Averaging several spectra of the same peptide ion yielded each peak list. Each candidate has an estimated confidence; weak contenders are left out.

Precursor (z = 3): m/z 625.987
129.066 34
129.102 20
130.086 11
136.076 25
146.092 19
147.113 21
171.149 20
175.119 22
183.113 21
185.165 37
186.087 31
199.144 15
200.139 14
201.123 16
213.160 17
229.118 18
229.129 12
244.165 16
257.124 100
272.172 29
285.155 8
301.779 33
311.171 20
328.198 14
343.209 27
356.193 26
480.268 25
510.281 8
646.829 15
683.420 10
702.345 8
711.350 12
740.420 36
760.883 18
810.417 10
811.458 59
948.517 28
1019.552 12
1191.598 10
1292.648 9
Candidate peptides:
#1 AGQVVETGDAHAIFHAPR, 0.99
Modifications: none
Monoisotopic mass: 1874.9387 Da
Matched intensity: 70%
Bonds covered: 14 of 17
Stretches of unproven order: A1-G2, G8-D9, I13-F14
Peaks accounted for:
y1 +R: 175.119
y2 +P: 272.172
y3 +A: 343.209
y4 +H: 480.268
y6 +IF: 740.420
y7 +A: 811.458
y8 +H: 948.517
y9 +A: 1019.552
y9^2: 510.281
y11 +GD: 1191.598
y12 +T: 1292.648
y12^2: 646.829
y13^2 +E: 711.350
y14^2 +V: 760.883
y15^2 +V: 810.417
b2 +AG: 129.066
b3 +Q: 257.124
b4 +V: 356.193
y13-H2O^2: 702.345
a3: 229.129
a4: 328.198
internal-VV-CO: 171.149
internal-GQ: 186.087
internal-VV: 199.144
internal-VE-CO: 201.123
internal-VE: 229.118
internal-GQV: 285.155

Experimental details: Sample: Escherichia coli. These are HCD spectra.